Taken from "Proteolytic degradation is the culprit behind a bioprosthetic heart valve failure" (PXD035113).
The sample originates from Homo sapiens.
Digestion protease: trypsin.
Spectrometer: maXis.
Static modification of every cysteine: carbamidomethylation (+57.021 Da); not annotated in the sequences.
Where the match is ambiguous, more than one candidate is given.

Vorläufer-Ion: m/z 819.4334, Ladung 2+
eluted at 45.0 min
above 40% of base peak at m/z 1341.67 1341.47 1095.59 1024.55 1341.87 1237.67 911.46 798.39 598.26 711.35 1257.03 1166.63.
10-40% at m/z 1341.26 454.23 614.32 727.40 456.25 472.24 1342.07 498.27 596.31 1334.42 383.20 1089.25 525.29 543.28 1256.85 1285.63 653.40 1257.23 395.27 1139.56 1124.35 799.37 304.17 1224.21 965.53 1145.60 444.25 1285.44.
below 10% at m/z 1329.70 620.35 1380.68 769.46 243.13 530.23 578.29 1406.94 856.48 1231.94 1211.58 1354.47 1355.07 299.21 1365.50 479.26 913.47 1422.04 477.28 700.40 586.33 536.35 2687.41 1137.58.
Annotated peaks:
598.26  y4
711.35  y5 +I
798.39  y6 +S
911.46  y7 +L
1024.55  y8 +L
1095.59  y9 +A
1166.63  y10 +A
1237.67  y11 +A
472.24  b5
543.28  b6 +A
614.32  b7 +A
727.40  b8 +L
383.20  b4-H2O
454.23  b5-H2O
596.31  b7-H2O
243.13  internal-EL
Ranked matches:
1) SAELAAALLSIYMER (prob. 99%)
Modifications: none; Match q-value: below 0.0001; Source protein: Extended synaptotagmin-1 (ESYT1, Q9BSJ8); Species: Homo sapiens; Measured neutral mass: 1636.852 Da; Order taken from the database: S1-L4, Y12-R15